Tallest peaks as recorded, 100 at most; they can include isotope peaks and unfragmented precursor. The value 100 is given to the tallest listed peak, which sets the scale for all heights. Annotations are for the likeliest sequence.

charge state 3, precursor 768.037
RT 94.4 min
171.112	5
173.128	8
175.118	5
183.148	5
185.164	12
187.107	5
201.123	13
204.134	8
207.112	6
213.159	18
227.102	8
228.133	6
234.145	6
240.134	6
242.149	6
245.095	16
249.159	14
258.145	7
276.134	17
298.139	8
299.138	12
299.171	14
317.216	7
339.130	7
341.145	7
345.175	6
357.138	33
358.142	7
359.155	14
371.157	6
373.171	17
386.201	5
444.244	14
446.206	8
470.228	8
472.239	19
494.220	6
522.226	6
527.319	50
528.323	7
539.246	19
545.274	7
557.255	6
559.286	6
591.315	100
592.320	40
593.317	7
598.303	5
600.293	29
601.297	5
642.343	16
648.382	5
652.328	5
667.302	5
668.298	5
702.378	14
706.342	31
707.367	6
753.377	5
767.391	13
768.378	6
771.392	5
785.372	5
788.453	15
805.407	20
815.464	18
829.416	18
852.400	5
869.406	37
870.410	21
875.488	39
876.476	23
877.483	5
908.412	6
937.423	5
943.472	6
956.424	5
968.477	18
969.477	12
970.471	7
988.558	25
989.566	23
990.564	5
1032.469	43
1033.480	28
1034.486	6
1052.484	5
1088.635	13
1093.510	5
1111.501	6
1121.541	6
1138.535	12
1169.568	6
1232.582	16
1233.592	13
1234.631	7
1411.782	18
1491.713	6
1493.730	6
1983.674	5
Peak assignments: no assignments
Best candidate: no peptide assigned
Precursor neutral mass: 2301.089 Da

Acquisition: Sample: Homo sapiens. The sample: material: brain tissue, Brodmann area 39; extract: sarkosyl-insoluble fraction; clinical group: corticobasal degeneration. Protein cleavage by trypsin. Instrument: Q Exactive HF (fragmentation by HCD).